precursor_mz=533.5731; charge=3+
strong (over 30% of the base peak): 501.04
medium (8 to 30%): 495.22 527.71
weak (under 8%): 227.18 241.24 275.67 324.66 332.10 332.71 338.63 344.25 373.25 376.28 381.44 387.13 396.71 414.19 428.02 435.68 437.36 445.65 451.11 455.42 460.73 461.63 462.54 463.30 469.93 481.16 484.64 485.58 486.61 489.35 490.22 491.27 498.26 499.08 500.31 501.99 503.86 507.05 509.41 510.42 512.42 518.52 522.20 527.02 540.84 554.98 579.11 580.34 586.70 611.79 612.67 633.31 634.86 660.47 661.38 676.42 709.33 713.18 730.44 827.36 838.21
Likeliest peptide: [+229.1629]-NHS[+79.9663]LEEEFER, 99%
Mods: a TMT 6/10/11-plex tag on the N-terminus and phosphorylation on S3; Chemical formula: C62[13C]4H101N17[15N]O26P; Monoisotopic mass: 1597.6977 Da; Mass error: -0.1 ppm; Matched intensity: 49%; Bond coverage: 3 of 9; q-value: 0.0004; Species: Mus musculus
Fragment annotation: 275.67 b3-H3PO4++; 396.71 b5-H3PO4++; 451.11 y3; 501.04 precursor-H3PO4+++; 510.42 b6++; 527.71 precursor-H2O+++; 580.34 y4; 709.33 y5

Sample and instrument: Organism(s): Mus musculus. Proteins were digested with trypsin. Which instrument and fragmentation? Orbitrap Fusion and CID. Fragment masses are of low resolution, good to about 0.5 m/z.